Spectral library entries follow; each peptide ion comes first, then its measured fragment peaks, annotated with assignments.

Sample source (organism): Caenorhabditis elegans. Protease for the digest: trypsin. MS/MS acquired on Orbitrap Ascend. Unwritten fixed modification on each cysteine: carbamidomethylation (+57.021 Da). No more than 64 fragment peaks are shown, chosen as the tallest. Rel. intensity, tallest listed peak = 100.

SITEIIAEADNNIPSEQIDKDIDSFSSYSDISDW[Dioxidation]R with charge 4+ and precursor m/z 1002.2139
(910.389,100) [y_7]
(1311.578,96) [y_22++]
(595.247,87) [y_4]
(823.357,51) [y_6]
(708.331,48) [y_5]
(369.176,44)
(1345.741,43)
(1344.735,41)
(1073.450,39) [y_8]
(637.312,37)
(950.476,36)
(1247.517,36) [y_10]
(393.188,34) [y_2]
(1160.490,33) [y_9]
(136.076,33) [immonium Y]
(544.298,33) [b_5]
(173.128,33) [a_2]
(1384.692,30) [b_13]
(431.213,28) [b_4]
(413.204,27) [b_4-H2O]
(120.081,27) [immonium F]
(1271.608,25) [b_12]
(1141.538,24)
(526.287,24) [b_5-H2O]
(1063.561,23)
(508.215,22) [y_3]
(766.354,22)
(879.438,21)
(728.320,20)
(341.182,20)
(949.018,18)
(500.213,15)
(913.424,15)
(857.466,14) [b_8]
(1302.572,14) [y_22-H2O++]
(657.386,14) [b_6]
(728.418,14) [b_7]
(231.098,14) [int(TE)]
(143.482,13)
(344.181,13) [int(ITE)]
(553.297,12)
(670.306,12) [int(PSEQID)]
(601.264,12)
(841.405,11)
(1254.597,10)
(1026.506,10)
(639.373,10) [b_6-H2O]
(710.407,10) [b_7-H2O]
(284.160,10) [b_3-H2O]
(442.194,10) [int(PSEQ)]
(143.474,10)
(715.308,10)
(1481.617,9) [y_12]
(201.124,9) [b_2]
(555.274,9) [int(PSEQI)]
(302.171,9) [b_3]
(1293.563,9)
(1368.649,9)
(175.119,9) [y_1]
(1462.669,8)
(711.294,8)
(1086.493,8)
(1375.630,8)
(1228.564,8)
Confidence: very likely, 90%

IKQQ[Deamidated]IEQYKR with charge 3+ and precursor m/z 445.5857
(129.102,100)
(538.775,71) [y_8-NH3++]
(359.028,50)
(504.277,48)
(538.280,47) [y_8-H2O++]
(603.347,36)
(611.333,35) [y_9++]
(383.690,35)
(175.119,32) [y_1]
(547.285,31) [y_8++]
(341.018,29)
(723.378,28) [y_5]
(717.413,25)
(407.891,21) [y_9+++]
(836.461,20) [y_6]
(436.241,19)
(145.097,19)
(415.689,19)
(288.101,18)
(594.336,18) [y_4]
(466.276,17) [y_3]
(435.735,16)
(375.235,15)
(405.211,15)
(187.144,15)
(675.402,13)
(965.503,12) [y_7]
(429.088,12)
(149.045,11)
(173.092,10)
(242.186,9) [b_2]
(402.215,9)
(430.551,9)
(413.723,8)
(196.108,8)
(532.287,8)
(353.186,8) [y_5-H2O++]
(276.167,8)
(120.570,8)
(395.204,8)
(147.113,8)
(610.840,7)
(474.251,7) [y_7-H2O++]
(258.108,7)
(424.881,7)
(529.770,7)
(215.139,7)
(181.060,7)
(542.297,7)
(439.913,7) [precursor-NH3+++]
(424.549,6)
(418.735,6) [y_6++]
(110.071,6)
(240.098,6)
(289.158,6) [y_4-NH3++]
(537.786,6)
(303.214,6) [y_2]
(632.360,6)
(229.118,6)
(299.106,6)
(577.309,6) [y_4-NH3]
(428.225,6)
(392.203,6)
(374.684,6)
Confidence: very likely, 95%
Competing matches: IKQ[Deamidated]QIEQYKR	long shot, 5%